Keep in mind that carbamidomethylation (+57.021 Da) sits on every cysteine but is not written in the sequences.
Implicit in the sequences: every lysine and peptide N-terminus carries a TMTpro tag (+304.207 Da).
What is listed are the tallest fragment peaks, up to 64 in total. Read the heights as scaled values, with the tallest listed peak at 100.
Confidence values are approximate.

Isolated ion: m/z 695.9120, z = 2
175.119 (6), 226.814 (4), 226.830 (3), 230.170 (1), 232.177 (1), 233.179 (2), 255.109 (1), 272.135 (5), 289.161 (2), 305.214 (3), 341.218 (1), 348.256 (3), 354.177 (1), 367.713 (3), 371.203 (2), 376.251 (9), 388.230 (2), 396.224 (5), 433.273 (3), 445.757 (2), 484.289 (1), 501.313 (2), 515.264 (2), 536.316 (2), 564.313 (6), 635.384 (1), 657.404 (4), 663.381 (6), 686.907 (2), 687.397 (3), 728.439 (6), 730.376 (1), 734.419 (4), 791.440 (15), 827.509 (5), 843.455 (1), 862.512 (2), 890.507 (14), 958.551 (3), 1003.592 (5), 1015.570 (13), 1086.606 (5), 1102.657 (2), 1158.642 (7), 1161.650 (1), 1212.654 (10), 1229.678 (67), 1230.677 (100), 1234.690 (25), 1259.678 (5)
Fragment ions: y(1) (175.119), y(2)-NH3 (272.135), y(2) (289.161), cleaved tag (305.214), int AGVI (341.218), a(1) (348.256), y(3)-NH3 (371.203), b(1) (376.251), y(3) (388.230), b(2) (433.273), y(4)-NH3 (484.289), y(4) (501.313), a(3) (536.316), b(3) (564.313), a(4) (635.384), y(6) (657.404), b(4) (663.381), prec-H2O++ (686.907), prec-NH3++ (687.397), y(7) (728.439), b(5) (734.419), b(6) (791.440), y(8) (827.509), a(7) (862.512), b(7) (890.507), y(9) (958.551), b(8) (1003.592), y(10) (1015.570), b(9) (1102.657)
First choice: AGMVAGVIVNR 99%
PTMs: only the fixed ones | Molecular formula: C54[13C]7H108N16[15N]2O16S | Theoretical neutral mass: 1389.8087 Da | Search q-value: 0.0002 | Observed mass: 1389.809 Da

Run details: Protein cleavage by trypsin. Spectra from Orbitrap Fusion Lumos.